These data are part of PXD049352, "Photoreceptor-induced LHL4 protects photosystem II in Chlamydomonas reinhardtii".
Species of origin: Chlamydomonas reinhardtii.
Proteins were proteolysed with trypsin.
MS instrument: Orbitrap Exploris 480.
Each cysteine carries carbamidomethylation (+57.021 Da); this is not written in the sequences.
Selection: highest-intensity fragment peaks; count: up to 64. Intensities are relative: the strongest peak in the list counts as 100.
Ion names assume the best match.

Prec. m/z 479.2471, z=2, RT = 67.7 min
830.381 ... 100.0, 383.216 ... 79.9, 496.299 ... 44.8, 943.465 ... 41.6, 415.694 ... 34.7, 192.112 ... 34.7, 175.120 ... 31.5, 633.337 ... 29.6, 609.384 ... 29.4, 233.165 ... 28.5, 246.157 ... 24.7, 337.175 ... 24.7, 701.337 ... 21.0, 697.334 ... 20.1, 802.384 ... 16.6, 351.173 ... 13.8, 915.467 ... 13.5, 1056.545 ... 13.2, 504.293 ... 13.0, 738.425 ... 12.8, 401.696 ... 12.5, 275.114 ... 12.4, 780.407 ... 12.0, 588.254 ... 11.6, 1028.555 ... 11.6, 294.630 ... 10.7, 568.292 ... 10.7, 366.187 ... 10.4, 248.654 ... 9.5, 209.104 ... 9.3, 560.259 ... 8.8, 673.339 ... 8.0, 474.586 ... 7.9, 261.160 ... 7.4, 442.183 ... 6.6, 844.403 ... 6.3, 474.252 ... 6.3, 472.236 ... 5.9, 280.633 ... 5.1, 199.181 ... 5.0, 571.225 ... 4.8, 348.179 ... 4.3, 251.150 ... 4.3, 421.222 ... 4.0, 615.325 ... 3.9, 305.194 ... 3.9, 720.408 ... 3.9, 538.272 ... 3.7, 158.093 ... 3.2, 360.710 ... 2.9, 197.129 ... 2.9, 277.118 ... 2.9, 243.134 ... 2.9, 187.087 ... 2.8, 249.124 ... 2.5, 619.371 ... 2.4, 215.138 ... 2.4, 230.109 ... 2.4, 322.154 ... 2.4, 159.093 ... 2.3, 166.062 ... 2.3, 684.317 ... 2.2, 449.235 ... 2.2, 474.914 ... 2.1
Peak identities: y1-NH3 at 158.093; y1 at 175.120; a2 at 233.165; b2 at 261.160; y2 at 322.154; y3 at 421.222; y4-CH4SO at 504.293; y4 at 568.292; y5-CH4SO at 633.337; y5 at 697.334; y6-CH4SO at 780.407; y6 at 844.403
Proposed sequence: LFEFVM[Oxidation]R - 90%
Formula: C45H68N10O11S; Monoisotopic mass: 956.4790 Da; Mass error: +0.7 ppm; Intensity explained: 19%; Organism: Chlamydomonas reinhardtii